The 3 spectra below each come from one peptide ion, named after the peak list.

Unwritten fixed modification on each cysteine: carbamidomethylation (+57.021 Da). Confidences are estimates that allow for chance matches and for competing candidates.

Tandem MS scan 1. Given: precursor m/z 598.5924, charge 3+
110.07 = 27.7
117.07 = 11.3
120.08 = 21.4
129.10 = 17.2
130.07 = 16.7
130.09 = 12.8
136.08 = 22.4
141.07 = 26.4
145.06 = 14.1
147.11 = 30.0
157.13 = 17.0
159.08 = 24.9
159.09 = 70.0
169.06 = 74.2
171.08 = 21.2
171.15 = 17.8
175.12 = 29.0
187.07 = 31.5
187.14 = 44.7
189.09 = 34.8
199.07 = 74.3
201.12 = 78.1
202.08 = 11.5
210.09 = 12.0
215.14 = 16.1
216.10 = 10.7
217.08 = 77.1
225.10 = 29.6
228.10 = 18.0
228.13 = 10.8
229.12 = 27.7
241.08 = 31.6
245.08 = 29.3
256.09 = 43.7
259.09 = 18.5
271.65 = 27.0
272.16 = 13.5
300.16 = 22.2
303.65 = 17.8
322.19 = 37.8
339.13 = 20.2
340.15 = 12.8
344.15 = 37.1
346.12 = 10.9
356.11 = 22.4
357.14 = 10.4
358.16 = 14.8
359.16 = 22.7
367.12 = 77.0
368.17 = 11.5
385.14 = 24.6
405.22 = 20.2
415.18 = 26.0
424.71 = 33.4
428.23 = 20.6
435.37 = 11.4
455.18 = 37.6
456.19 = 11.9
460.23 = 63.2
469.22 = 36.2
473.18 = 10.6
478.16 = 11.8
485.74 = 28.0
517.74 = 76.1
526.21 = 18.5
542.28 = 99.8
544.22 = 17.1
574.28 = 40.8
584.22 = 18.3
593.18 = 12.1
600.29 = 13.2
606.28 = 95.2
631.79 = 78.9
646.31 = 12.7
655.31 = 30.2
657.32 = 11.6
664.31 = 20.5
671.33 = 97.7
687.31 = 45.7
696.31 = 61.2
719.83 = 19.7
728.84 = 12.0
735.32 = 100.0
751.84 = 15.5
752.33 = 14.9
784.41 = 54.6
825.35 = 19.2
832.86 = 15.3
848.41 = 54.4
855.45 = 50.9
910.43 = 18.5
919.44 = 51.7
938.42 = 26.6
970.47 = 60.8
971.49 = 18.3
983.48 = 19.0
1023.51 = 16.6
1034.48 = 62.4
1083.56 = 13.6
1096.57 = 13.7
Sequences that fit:
#1 EGSEEDLDALEHM[Oxidation]FR, probability 99%
Source protein: Caspase-14 (CASP14, P31944)
Location: 30-44
Order not fixed by the main ion series: S3-E4
Assignments: y1 (175.12), y2 (322.19), y3 (469.22), y4 (606.28), y4²⁺ (303.65), y5 (735.32), y5²⁺ (368.17), y6 (848.41), y6²⁺ (424.71), y7 (919.44), y7²⁺ (460.23), y8 (1034.48), y8²⁺ (517.74), y9²⁺ (574.28), y10²⁺ (631.79), y11²⁺ (696.31), y14²⁺ (832.86), b2 (187.07), y3-CH4SO (405.22), y4-CH4SO (542.28), y4-CH4SO²⁺ (271.65), y5-CH4SO (671.33), y5-H2O²⁺ (359.16), y6-CH4SO (784.41), y7-CH4SO (855.45), y7-CH4SO²⁺ (428.23), y8-CH4SO (970.47), y8-CH4SO²⁺ (485.74), y9-CH4SO (1083.56), y11-CH4SO²⁺ (664.31), y11-H2O²⁺ (687.31), y12-H2O²⁺ (751.84), y12-NH3²⁺ (752.33), b2-H2O (169.06), b3-H2O (256.09), b4-H2O (385.14), a2 (159.08), int. LDA (300.16), int. EDL-H2O (340.15), int. DLD (344.15), int. SEE (346.12), int. EDL (358.16), int. DLDA (415.18), int. EDLD (473.18), immonium H (110.07), immonium F (120.08)

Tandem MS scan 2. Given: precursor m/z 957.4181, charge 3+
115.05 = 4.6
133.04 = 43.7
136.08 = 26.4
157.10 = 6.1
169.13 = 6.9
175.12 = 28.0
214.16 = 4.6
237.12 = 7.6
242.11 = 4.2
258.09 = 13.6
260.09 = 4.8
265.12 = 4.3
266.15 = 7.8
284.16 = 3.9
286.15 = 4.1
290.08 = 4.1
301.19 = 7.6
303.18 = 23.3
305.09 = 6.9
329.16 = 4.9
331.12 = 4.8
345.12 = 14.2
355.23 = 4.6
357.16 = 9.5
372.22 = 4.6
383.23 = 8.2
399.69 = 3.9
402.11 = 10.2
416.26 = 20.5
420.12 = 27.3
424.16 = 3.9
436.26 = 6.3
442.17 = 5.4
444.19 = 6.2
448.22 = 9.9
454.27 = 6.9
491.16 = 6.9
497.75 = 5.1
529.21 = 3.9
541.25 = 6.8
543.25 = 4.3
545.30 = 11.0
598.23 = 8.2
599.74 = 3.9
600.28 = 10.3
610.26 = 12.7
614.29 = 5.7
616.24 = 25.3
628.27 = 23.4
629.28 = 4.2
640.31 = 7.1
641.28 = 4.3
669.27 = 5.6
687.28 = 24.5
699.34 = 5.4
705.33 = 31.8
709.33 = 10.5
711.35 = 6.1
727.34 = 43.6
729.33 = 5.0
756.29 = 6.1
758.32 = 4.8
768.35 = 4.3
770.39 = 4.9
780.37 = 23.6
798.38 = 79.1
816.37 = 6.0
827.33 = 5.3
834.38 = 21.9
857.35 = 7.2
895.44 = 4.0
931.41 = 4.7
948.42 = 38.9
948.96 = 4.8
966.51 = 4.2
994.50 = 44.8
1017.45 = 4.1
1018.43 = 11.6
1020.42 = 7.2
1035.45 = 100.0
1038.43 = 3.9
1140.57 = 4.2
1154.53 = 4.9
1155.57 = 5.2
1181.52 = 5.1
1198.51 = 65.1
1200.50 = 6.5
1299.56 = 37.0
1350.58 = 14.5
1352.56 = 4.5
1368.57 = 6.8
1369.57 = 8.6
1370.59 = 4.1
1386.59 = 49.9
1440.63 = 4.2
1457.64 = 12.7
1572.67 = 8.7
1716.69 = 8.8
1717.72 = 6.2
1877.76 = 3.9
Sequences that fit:
#1 SPCPSVVAPVCGSDASTYSNECELQR, probability 99%
Source protein: Agrin (AGRN, O00468)
Location: 200-225
Order not fixed by the main ion series: S1-C3, G12-D14
Assignments: y1 (175.12), y2 (303.18), y3 (416.26), y4 (545.30), y5 (705.33), y6 (834.38), y7 (948.42), y8 (1035.45), y9 (1198.51), y10 (1299.56), y11 (1386.59), y12 (1457.64), y15 (1716.69), b3 (345.12), b4 (442.17), b5 (529.21), b6 (628.27), b7 (727.34), b8 (798.38), b9 (895.44), b10 (994.50), b11 (1154.53), y2-NH3 (286.15), y6-H2O (816.37), y8-H2O (1017.45), y8-NH3 (1018.43), y10-H2O²⁺ (641.28), y11-H2O (1368.57), y11-NH3 (1369.57), b4-H2O (424.16), b6-H2O (610.26), b7-H2O (709.33), b8-H2O (780.37), a2 (157.10), a6 (600.28), a8 (770.39), a10 (966.51), int. TY-CO (237.12), int. PC (258.09), int. GSD (260.09), int. TY (265.12), int. PSV-H2O (266.15), int. PSV (284.16), int. CGS (305.09), int. SNE (331.12), int. PVC (357.16), int. PSVV (383.23), int. CGSD (420.12), int. CPSV (444.19), int. PSVVA (454.27), int. SNEC (491.16), int. PCPSV (541.25), int. PVCGSD (616.24), int. PCPSVV (640.31), immonium C(cam) (133.04), immonium Y (136.08)

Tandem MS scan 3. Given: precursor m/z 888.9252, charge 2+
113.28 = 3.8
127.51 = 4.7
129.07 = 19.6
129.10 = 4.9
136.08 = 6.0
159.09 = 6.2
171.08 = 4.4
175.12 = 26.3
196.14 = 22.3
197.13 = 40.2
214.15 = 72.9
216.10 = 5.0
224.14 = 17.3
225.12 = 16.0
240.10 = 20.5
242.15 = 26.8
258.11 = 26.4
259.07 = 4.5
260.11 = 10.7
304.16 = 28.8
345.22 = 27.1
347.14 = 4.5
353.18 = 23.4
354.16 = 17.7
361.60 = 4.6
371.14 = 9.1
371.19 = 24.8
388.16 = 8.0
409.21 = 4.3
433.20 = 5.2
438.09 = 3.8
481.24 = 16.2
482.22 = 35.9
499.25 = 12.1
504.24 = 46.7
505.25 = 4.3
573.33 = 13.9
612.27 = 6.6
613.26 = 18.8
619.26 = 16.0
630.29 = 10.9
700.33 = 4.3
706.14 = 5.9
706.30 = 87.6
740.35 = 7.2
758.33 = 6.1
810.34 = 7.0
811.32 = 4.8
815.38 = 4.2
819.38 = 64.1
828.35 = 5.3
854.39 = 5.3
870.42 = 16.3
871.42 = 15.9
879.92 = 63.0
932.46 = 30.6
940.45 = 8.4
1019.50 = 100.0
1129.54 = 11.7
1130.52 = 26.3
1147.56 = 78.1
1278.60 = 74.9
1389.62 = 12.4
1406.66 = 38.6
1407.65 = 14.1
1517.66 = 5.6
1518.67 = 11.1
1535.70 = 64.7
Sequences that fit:
#1 QIEQMQSLISDAEER, probability 99%
Source protein: Keratin, type II cytoskeletal 1b (KRT77, Q7Z794)
Location: 402-416
Order not fixed by the main ion series: Q1-I2
Assignments: y1 (175.12), y2 (304.16), y3 (433.20), y4 (504.24), y5 (619.26), y6 (706.30), y7 (819.38), y8 (932.46), y9 (1019.50), y10 (1147.56), y11 (1278.60), y12 (1406.66), y13 (1535.70), b2 (242.15), b3 (371.19), b4 (499.25), b5 (630.29), y10-H2O (1129.54), y10-NH3 (1130.52), y12-NH3 (1389.62), y13-NH3 (1518.67), b2-H2O (224.14), b2-NH3 (225.12), b3-H2O (353.18), b3-NH3 (354.16), b4-H2O (481.24), b4-NH3 (482.22), b5-H2O (612.27), b5-NH3 (613.26), b7-NH3 (828.35), b8-H2O (940.45), a2 (214.15), prec-H2O²⁺ (879.92), int. QS (216.10), int. EQ-H2O (240.10), int. EQ (258.11), int. QM (260.11), int. MQS (347.14), int. QMQ (388.16)

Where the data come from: Organism of origin: Homo sapiens. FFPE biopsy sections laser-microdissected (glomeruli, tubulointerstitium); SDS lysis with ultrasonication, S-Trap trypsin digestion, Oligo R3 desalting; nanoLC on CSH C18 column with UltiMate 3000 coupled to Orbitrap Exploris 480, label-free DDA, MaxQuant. Sample details: material: laser-microdissected kidney biopsy tissue (FFPE); clinical group: idiopathic nephrotic syndrome. Digestion enzyme: trypsin. Setup: Orbitrap Exploris 480, HCD.